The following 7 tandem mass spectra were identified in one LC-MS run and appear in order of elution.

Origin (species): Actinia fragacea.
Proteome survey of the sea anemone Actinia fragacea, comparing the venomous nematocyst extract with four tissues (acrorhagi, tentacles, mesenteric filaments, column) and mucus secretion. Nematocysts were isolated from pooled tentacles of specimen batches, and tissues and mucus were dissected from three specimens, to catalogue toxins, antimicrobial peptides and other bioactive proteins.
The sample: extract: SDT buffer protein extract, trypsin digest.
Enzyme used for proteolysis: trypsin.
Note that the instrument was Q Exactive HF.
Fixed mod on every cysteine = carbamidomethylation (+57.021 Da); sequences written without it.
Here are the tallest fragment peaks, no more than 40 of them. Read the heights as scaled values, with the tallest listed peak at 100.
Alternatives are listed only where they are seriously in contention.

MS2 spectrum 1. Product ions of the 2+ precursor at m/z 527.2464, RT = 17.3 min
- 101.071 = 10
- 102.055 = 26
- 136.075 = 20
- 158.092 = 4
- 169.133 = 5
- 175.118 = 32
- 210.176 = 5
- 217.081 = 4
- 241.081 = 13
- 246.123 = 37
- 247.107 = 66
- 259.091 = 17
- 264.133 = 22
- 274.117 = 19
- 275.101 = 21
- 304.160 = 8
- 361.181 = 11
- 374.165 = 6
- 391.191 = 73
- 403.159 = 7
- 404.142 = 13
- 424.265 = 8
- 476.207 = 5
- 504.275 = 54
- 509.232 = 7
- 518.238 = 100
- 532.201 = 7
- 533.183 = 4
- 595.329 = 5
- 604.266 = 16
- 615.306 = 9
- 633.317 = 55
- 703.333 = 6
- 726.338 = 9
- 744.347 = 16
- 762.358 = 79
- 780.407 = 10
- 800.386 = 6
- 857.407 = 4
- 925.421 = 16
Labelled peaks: y_1 +R 175.118, y_2 +E 304.160, y_3 +S 391.191, y_4 +I 504.275, y_5 +E 633.317, y_6 +E 762.358, y_7 +Y 925.421, y_1-17 158.092, y_3-17 374.165, y_5-18 615.306, y_6-18 744.347, b_2-18 274.117, b_2-17 275.101, b_3-18 403.159, b_3-17 404.142, b_4-18 532.201, b_4-17 533.183, a_1 101.071, a_2 264.133, parent-18^2 518.238, SE internal 217.081, EE-18 internal 241.081, EE internal 259.091, immonium E 102.055, immonium Y 136.075
Sequence: QYEEISER, 99%
Molecular formula: C44H68N12O18
Precursor error: +0.8 ppm

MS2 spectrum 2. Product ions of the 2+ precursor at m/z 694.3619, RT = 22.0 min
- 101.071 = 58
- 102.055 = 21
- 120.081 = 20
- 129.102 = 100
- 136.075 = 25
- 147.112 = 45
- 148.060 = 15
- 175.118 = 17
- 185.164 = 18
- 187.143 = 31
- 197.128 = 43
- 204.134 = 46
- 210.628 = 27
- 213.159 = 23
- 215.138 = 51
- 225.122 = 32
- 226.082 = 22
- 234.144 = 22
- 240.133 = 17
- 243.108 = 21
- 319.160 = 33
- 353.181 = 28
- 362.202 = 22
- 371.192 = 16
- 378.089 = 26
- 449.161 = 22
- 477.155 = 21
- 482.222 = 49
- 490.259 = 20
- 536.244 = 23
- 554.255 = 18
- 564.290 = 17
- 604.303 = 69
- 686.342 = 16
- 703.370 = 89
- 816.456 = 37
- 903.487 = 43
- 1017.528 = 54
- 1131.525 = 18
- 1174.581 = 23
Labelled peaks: y_1 +K 147.112, y_2 +S 234.144, y_3 +Q 362.202, y_4 +Q 490.259, y_5 +N 604.303, y_6 +V 703.370, y_7 +I 816.456, y_8 +S 903.487, y_9 +N 1017.528, b_3 +ELQ 371.192, y_1-18 129.102, y_6-17 686.342, y_10-18^2 564.290, b_2-18 225.122, b_3-18 353.181, b_5-18 554.255, a_1 102.055, a_2 215.138, IV-28 internal 185.164, IV internal 213.159, QN internal 243.108, immonium Q 101.071
Sequence: ELQNSIVNQQSK, 99%
Molecular formula: C57H98N18O22
Precursor error: -0.8 ppm

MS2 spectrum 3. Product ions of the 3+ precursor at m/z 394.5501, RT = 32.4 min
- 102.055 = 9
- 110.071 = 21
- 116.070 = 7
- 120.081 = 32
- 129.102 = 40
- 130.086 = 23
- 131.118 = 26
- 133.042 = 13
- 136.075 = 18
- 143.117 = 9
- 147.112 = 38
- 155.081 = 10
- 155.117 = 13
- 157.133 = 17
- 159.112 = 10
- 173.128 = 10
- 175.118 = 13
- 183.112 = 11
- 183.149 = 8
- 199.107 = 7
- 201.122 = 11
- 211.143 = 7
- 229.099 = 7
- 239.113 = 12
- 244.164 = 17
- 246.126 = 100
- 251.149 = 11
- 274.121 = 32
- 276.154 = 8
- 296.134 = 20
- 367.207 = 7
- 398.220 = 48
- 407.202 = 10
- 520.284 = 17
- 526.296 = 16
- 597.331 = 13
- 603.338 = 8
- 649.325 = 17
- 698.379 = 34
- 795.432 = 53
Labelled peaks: y_1 +K 147.112, y_2 +E 276.154, y_4 +HL 526.296, y_5 +A 597.331, y_6 +T 698.379, y_7 +P 795.432, y_7^2 398.220, b_2 +LC 274.121, y_1-18 129.102, y_1-17 130.086, a_2 246.126, LP-28 internal 183.149, PT internal 199.107, LP internal 211.143, HL internal 251.149, PTAH internal 407.202, PTAHL internal 520.284, PTAHLE internal 649.325, immonium E 102.055, immonium H 110.071, immonium C(cam) 133.042
Sequence: LCLPTAHLEK, 99%
Molecular formula: C52H88N14O15S
Precursor error: +0.9 ppm

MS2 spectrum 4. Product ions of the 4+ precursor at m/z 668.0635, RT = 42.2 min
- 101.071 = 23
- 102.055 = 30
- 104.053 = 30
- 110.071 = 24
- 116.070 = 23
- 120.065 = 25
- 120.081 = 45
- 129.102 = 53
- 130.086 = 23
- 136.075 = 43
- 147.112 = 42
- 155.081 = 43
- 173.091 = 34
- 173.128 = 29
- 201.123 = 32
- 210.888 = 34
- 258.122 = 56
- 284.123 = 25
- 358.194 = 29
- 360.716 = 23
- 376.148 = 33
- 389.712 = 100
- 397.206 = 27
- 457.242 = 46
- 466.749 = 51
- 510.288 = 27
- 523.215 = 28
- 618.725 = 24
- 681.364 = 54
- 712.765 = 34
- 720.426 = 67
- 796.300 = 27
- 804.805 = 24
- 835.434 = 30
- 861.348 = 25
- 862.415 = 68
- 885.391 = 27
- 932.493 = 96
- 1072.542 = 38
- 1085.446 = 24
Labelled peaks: y_1 +K 147.112, y_3 +YS 397.206, y_4 +L 510.288, y_6 +PL 720.426, y_6^2 360.716, b_13^2 712.765, b_15^2 +PS 804.805, b_16^2 +L 861.348, y_1-18 129.102, y_1-17 130.086, b_15-17^2 796.300, immonium Q 101.071, immonium E 102.055, immonium H 110.071, immonium Y 136.075
Sequence: STAQDNHSDESHDPSLVEPLLYSK, 90%
Molecular formula: C113H173N31O44
Precursor error: -0.1 ppm

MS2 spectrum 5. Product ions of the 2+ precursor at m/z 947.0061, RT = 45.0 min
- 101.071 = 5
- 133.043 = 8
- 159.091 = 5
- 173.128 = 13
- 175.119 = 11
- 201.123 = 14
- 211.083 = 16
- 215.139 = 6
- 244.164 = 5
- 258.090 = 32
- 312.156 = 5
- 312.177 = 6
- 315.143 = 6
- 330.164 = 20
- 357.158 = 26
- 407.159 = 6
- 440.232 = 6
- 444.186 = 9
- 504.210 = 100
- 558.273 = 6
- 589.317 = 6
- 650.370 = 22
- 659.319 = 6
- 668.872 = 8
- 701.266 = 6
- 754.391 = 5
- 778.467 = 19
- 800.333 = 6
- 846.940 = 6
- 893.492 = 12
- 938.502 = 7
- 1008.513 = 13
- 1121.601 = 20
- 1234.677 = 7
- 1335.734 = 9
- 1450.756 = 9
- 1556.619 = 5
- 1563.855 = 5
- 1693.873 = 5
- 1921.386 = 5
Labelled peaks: y_1 +R 175.119, y_2 +H 312.177, y_3 +Q 440.232, y_5 +PI 650.370, y_6 +K 778.467, y_7 +D 893.492, y_8 +D 1008.513, y_9 +L 1121.601, y_10 +L 1234.677, y_11 +T 1335.734, y_12 +D 1450.756, y_13 +L 1563.855, y_14^2 +E 846.940, b_2 +TV 201.123, b_3 +E 330.164, b_5 +LD 558.273, b_6 +T 659.319, b_3-18 312.156, b_7-18 754.391, a_2 173.128, parent-17^2 938.502, TL internal 215.139, immonium Q 101.071
Sequence: TVELDTLLDDKPIQHR, 99%
Molecular formula: C82H137N23O28
Precursor error: -1.4 ppm

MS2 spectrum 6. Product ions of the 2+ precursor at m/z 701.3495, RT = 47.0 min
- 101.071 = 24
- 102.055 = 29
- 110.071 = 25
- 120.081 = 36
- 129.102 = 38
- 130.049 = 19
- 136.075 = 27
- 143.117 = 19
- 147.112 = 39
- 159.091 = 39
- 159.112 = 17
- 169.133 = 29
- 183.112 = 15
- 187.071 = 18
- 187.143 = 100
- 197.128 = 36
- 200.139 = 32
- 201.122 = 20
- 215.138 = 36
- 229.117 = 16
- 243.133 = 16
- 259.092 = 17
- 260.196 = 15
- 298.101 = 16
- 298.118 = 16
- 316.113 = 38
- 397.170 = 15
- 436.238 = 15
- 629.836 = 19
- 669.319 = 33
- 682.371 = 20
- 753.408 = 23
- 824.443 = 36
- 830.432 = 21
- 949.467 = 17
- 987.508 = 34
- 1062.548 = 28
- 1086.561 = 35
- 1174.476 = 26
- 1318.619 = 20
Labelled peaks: y_1 +K 147.112, y_4 +TST 436.238, y_6 +FV 682.371, y_7 +A 753.408, y_8 +A 824.443, y_9 +Y 987.508, b_2 +EG 187.071, b_3 +E 316.113, y_1-18 129.102, b_3-18 298.101, b_4-18 397.170, a_1 102.055, immonium F 120.081, immonium Y 136.075
Sequence: EGEVYAAFVTSTK, 99%
Molecular formula: C63H96N14O22
Precursor error: +1.5 ppm

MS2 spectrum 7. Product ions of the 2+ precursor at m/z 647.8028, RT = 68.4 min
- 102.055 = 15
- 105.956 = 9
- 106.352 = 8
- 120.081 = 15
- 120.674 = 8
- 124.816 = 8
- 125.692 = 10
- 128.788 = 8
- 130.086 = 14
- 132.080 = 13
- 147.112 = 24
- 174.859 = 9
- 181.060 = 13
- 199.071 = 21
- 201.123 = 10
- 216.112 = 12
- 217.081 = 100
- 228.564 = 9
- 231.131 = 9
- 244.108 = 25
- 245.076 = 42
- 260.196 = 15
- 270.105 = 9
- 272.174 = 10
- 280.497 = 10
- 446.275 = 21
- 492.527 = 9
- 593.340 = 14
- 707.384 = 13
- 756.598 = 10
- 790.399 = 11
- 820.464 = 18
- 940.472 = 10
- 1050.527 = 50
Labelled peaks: y_1 +K 147.112, y_2 +I 260.196, y_3 +W 446.275, y_4 +F 593.340, y_5 +N 707.384, y_6 +L 820.464, y_8 +DD 1050.527, b_2 +DE 245.076, y_1-17 130.086, a_2 217.081, immonium E 102.055, immonium F 120.081
Sequence: DEDDLNFWIK, 99%
Molecular formula: C59H83N13O20
Precursor error: +2.6 ppm